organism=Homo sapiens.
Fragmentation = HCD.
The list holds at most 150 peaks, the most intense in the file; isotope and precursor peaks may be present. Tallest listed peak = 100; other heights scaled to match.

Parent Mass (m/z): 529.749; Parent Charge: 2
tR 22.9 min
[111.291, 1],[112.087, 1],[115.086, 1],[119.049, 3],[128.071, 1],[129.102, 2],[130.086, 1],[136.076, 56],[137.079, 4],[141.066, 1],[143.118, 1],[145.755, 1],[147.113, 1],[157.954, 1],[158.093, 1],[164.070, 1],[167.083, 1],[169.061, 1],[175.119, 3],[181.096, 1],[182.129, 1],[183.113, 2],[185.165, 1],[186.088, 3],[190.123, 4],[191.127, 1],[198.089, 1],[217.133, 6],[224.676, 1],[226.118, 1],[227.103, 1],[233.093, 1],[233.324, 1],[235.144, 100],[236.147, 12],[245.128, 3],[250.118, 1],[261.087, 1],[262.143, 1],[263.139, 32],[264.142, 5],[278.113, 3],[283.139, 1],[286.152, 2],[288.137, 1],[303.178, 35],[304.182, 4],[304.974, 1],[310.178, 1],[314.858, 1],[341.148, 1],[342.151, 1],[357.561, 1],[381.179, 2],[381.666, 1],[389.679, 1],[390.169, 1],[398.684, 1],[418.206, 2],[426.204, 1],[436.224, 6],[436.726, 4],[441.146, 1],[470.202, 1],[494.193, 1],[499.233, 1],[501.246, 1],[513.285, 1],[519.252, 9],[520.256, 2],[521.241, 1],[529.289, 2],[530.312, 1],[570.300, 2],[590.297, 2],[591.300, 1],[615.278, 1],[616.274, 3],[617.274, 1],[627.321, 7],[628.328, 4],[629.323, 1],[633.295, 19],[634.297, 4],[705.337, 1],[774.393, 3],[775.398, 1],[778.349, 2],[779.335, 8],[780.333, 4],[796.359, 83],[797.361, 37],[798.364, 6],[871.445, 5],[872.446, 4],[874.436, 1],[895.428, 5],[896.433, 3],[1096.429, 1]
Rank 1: YVYNTDQR 99%
Mods: none; Calculated monoisotopic mass: 1057.4829 Da; Explained intensity: 84%; Observed mass: 1057.483 Da
Ions assigned:
- 175.119: y1+
- 303.178: y2+
- 418.206: y3+
- 519.252: y4+
- 633.295: y5+
- 796.359: y6+
- 398.684: y6++
- 895.428: y7+
- 263.139: b2+
- 426.204: b3+
- 158.093: y1-NH3+
- 286.152: y2-NH3+
- 501.246: y4-H2O+
- 616.274: y5-NH3+
- 778.349: y6-H2O+
- 779.335: y6-NH3+
- 389.679: y6-H2O++
- 390.169: y6-NH3++
- 245.128: b2-H2O+
- 235.144: a2+
- 521.241: precursor-NH3++
- 250.118: internal YN-CO
- 278.113: internal YN
- 112.087: Imm-R-NH3
- 136.076: Imm-Y
- 137.079: Imm-Y isotope
- 236.147: a2+ isotope
- 264.142: b2+ isotope
- 304.182: y2+ isotope
- 520.256: y4+ isotope
- 617.274: y5-NH3+ isotope
- 634.297: y5+ isotope
- 780.333: y6-NH3+ isotope
- 797.361: y6+ isotope
- 798.364: y6+ 2nd isotope
- 896.433: y7+ isotope